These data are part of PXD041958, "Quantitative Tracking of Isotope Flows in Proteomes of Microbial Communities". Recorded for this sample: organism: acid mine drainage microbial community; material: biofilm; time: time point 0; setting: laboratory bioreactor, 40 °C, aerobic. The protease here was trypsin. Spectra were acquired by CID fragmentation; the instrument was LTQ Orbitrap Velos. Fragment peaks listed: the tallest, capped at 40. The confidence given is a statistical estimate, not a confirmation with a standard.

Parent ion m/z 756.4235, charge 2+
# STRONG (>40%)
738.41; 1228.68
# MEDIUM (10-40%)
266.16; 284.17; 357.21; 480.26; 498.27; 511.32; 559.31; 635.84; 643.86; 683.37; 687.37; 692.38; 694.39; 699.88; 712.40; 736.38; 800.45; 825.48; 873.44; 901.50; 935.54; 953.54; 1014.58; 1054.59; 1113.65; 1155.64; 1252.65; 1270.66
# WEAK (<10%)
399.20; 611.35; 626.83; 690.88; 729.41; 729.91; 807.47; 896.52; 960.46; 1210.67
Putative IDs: {"IKDTTGAITIVDHK": 0.99}
Theoretical neutral mass: 1510.8355 Da
Matched intensity: 75%
Cleavages seen: 13 of 13
Neutral mass: 1510.832 Da
Residues the ladder does not order: none
Matched peaks: 284.17: y2, 399.20: y3, 498.27: y4, 611.35: y5, 712.40: y6, 825.48: y7, 896.52: y8, 953.54: y9, 1054.59: y10, 1155.64: y11, 1270.66: y12, 635.84: y12++, 699.88: y13++, 357.21: b3, 559.31: b5, 687.37: b7, 800.45: b8, 901.50: b9, 1014.58: b10, 1113.65: b11, 1228.68: b12, 683.37: b13++, 266.16: y2-H2O, 480.26: y4-H2O, 694.39: y6-H2O, 807.47: y7-H2O, 935.54: y9-H2O, 1252.65: y12-H2O, 626.83: y12-H2O++, 690.88: y13-H2O++, 1210.67: b12-H2O